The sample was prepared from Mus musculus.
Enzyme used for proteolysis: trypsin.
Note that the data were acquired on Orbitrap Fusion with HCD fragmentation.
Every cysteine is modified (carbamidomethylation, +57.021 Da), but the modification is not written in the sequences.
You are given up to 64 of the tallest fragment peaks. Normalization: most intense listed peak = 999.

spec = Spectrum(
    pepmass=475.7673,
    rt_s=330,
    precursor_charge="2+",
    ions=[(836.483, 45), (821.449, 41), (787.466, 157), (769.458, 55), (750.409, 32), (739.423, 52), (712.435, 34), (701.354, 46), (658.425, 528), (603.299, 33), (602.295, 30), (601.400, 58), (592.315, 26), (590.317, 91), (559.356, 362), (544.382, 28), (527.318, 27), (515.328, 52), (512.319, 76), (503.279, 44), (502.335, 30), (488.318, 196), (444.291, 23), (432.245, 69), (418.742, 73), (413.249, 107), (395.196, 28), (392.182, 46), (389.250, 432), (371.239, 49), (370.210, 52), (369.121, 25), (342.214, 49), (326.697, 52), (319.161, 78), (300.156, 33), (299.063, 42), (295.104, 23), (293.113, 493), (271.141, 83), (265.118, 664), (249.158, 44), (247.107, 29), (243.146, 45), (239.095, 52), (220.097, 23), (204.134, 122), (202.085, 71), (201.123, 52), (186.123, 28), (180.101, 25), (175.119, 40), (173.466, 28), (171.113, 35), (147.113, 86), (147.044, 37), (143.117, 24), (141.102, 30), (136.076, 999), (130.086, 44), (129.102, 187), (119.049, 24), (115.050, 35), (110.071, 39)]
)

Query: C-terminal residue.
Lysine, K.

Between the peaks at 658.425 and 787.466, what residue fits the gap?
It works out to 129.041, which fits glutamate (E) (residue mass 129.043).

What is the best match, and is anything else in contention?
YEVAVK(gg)K (confident)

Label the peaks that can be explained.
136.076 Imm-Y | 265.118 a2 | 658.425 y5 | 293.113 b2 | 389.250 y2 | 559.356 y4 | 488.318 y3 | 129.102 y1-H2O | 787.466 y6 | 413.249 AVK(gg) internal | 147.113 y1 | 512.319 VAVK(gg) internal | 769.458 y6-H2O | 371.239 y2-H2O | 342.214 VK(gg) internal | 392.182 b3 | 130.086 y1-NH3 | 171.113 VA internal | 300.156 EVA internal | 143.117 VA-CO internal

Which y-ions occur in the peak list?
y1, y2, y3, y4, y5 and y6.

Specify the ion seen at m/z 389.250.
The ion y2 accounts for m/z 389.250: the last 2 residues (KK), charge 1+.

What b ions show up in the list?
b2 and b3.

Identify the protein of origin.
Peroxisomal acyl-coenzyme A oxidase 1 (Acox1, Q9R0H0), residues 60 to 66 (other genes whose proteins hold it: 1).